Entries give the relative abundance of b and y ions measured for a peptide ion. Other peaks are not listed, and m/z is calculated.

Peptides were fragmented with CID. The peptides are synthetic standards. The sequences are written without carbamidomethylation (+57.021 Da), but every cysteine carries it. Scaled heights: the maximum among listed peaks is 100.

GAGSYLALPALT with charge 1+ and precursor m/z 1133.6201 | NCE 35
{401.2395, 6} (y4)
{514.3235, 10} (y5)
{549.2667, 2} (b6)
{585.3607, 3} (y6)
{620.3038, 11} (b7)
{698.4447, 3} (y7)
{733.3879, 85} (b8)
{830.4407, 8} (b9)
{861.5081, 1} (y8)
{901.4778, 24} (b10)
{1014.5618, 100} (b11)

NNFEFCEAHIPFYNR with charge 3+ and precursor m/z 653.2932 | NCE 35
{229.0931, 7} (b2)
{348.6768, 3} (y5++)
{376.1616, 8} (b3)
{405.2189, 1} (y6++)
{452.2252, 1} (y3)
{473.7483, 4} (y7++)
{505.2041, 5} (b4)
{509.2669, 6} (y8++)
{573.7881, 4} (y9++)
{575.2245, 4} (b9++)
{599.2936, 3} (y4)
{631.7666, 10} (b10++)
{696.3464, 24} (y5)
{727.3377, 45} (y11++)
{753.8271, 1} (b12++)
{791.8590, 34} (y12++)
{809.4304, 3} (y6)
{812.3032, 2} (b6)
{835.3588, 1} (b13++)
{865.3932, 100} (y13++)
{892.3803, 1} (b14++)
{922.4147, 3} (y14++)
{946.4894, 1} (y7)
{1149.4418, 1} (b9)

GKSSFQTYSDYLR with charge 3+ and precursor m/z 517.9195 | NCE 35
{175.1190, 5} (y1)
{186.1237, 9} (b2)
{273.1557, 2} (b3)
{283.6503, 2} (y4++)
{288.2030, 6} (y2)
{318.1610, 11} (b6++)
{327.1663, 16} (y5++)
{360.1878, 11} (b4)
{368.6848, 11} (b7++)
{408.6980, 23} (y6++)
{450.2165, 58} (b8++)
{451.2664, 22} (y3)
{459.2218, 16} (y7++)
{493.7325, 17} (b9++)
{523.2511, 2} (y8++)
{551.2460, 17} (b10++)
{566.2933, 27} (y4)
{596.7853, 8} (y9++)
{632.7776, 3} (b11++)
{635.3148, 12} (b6)
{653.3253, 100} (y5)
{683.8173, 8} (y11++)
{689.3197, 3} (b12++)
{736.3624, 14} (b7)
{816.3887, 20} (y6)
{899.4258, 11} (b8)
{917.4363, 12} (y7)

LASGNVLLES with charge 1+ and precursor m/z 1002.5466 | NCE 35
{443.2249, 2} (b5)
{542.2933, 13} (b6)
{560.3290, 2} (y5)
{655.3774, 20} (b7)
{674.3719, 1} (y6)
{731.3934, 2} (y7)
{768.4614, 44} (b8)
{818.4254, 9} (y8)
{897.5040, 100} (b9)

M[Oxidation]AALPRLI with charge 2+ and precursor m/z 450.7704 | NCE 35
{219.0798, 40} (b2)
{290.1169, 30} (b3)
{328.6811, 2} (b6++)
{385.2231, 15} (b7++)
{401.2871, 3} (y3)
{403.2010, 40} (b4)
{498.3398, 100} (y4)
{500.2537, 1} (b5)
{611.4239, 51} (y5)
{682.4610, 48} (y6)
{753.4981, 4} (y7)
{769.4389, 4} (b7)

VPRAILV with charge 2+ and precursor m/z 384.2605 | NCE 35
{118.0863, 15} (y1)
{212.6370, 3} (b4++)
{231.1703, 23} (y2)
{269.1790, 2} (b5++)
{325.7210, 48} (b6++)
{334.7263, 17} (y6++)
{353.2296, 3} (b3)
{424.2667, 2} (b4)
{537.3508, 37} (b5)
{571.3926, 4} (y5)
{650.4348, 100} (b6)
{668.4454, 10} (y6)

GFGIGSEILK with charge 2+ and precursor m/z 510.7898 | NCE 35
{205.0972, 13} (b2)
{260.1969, 3} (y2)
{262.1186, 12} (b3)
{373.2809, 1} (y3)
{375.2027, 34} (b4)
{408.7449, 3} (y8++)
{432.2242, 4} (b5)
{502.3235, 41} (y4)
{589.3555, 9} (y5)
{646.3770, 100} (y6)
{759.4611, 7} (y7)
{761.3828, 3} (b8)
{816.4825, 49} (y8)
{874.4669, 10} (b9)

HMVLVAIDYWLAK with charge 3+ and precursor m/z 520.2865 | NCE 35
{218.1499, 16} (y2)
{290.6674, 8} (b5++)
{326.1860, 32} (b6++)
{331.2340, 8} (y3)
{382.7280, 76} (b7++)
{398.2054, 16} (y6++)
{440.2415, 12} (b8++)
{454.7475, 68} (y7++)
{481.2592, 16} (b4)
{490.2660, 44} (y8++)
{580.3276, 44} (b5)
{614.8128, 20} (b10++)
{651.3647, 100} (b6)
{671.3549, 32} (b11++)
{680.3766, 36} (y5)
{706.8734, 48} (b12++)
{764.4487, 4} (b7)
{795.4036, 88} (y6)
{879.4757, 8} (b8)
{908.4876, 16} (y7)
{979.5247, 4} (y8)

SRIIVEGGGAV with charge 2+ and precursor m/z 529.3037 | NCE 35
{189.1234, 6} (y2)
{244.1404, 7} (b2)
{285.1921, 2} (b5++)
{303.1663, 3} (y4)
{357.2245, 3} (b3)
{360.1878, 10} (y5)
{406.7349, 2} (b8++)
{435.2456, 22} (b9++)
{470.3085, 100} (b4)
{485.7876, 35} (y10++)
{489.2303, 22} (y6)
{569.3770, 17} (b5)
{588.2988, 14} (y7)
{698.4196, 24} (b6)
{701.3828, 1} (y8)
{755.4410, 9} (b7)
{812.4625, 5} (b8)
{814.4669, 6} (y9)
{869.4839, 6} (b9)
{940.5211, 36} (b10)

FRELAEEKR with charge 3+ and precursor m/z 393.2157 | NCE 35
{152.5920, 11} (b2++)
{175.1190, 53} (y1)
{217.1133, 56} (b3++)
{273.6554, 12} (b4++)
{281.1532, 9} (y4++)
{303.2139, 60} (y2)
{304.1768, 18} (b2)
{309.1739, 12} (b5++)
{316.6718, 35} (y5++)
{373.6952, 51} (b6++)
{432.2565, 100} (y3)
{433.2194, 91} (b3)
{438.2165, 9} (b7++)
{502.2640, 4} (b8++)
{515.7856, 11} (y8++)
{546.3035, 81} (b4)
{561.2991, 93} (y4)
{617.3406, 82} (b5)
{632.3362, 28} (y5)
{745.4203, 2} (y6)
{746.3832, 93} (b6)
{875.4258, 14} (b7)